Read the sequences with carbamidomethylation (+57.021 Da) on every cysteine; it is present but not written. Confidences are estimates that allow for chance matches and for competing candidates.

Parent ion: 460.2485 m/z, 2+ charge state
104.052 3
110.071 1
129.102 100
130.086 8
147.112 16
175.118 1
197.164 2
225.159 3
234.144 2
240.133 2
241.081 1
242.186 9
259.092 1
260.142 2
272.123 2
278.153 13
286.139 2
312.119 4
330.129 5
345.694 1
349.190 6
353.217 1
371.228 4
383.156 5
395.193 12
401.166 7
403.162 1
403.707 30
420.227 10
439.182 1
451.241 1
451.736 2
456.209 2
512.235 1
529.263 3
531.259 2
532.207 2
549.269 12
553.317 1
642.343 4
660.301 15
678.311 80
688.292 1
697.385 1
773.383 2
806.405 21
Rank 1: LKEEAAMK - 99%
Chemical formula: C39H70N10O13S | Monoisotopic mass: 918.4845 Da | Precursor error: -2.2 ppm | Explained intensity: 93% | Bonds covered: 7 of 7 | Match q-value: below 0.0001 | Species: Homo sapiens | Residues the ladder does not order: none
Explained peaks: {"y1": 147.112, "y2": 278.153, "y3": 349.190, "y4": 420.227, "y5": 549.269, "y6": 678.311, "y7": 806.405, "y7 2+": 403.707, "b2": 242.186, "b3": 371.228, "b6": 642.343, "b7": 773.383, "y1-H2O": 129.102, "y1-NH3": 130.086, "y2-H2O": 260.142, "y5-H2O": 531.259, "y6-H2O": 660.301, "y7-NH3 2+": 395.193, "b2-NH3": 225.159, "b3-H2O": 353.217, "precursor-H2O 2+": 451.241, "precursor-NH3 2+": 451.736, "int. EE-H2O": 241.081, "int. EE": 259.092, "int. EAA": 272.123, "int. EEA-H2O": 312.119, "int. EEA": 330.129, "int. EEAA": 401.166, "int. EAAM": 403.162, "M immonium": 104.052}

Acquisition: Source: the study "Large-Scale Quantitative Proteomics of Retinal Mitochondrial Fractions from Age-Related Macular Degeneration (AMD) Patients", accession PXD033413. Species of origin: Homo sapiens. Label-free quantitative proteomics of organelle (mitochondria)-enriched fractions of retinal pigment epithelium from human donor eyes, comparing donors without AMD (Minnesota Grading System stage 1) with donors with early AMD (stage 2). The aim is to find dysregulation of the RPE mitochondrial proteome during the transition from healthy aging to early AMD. Experimental condition: material: retinal pigment epithelium, organelle-enriched fraction; clinical group: early AMD (Minnesota Grading System stage 2). The peptides come from proteins digested with trypsin. Run on Orbitrap Fusion Lumos.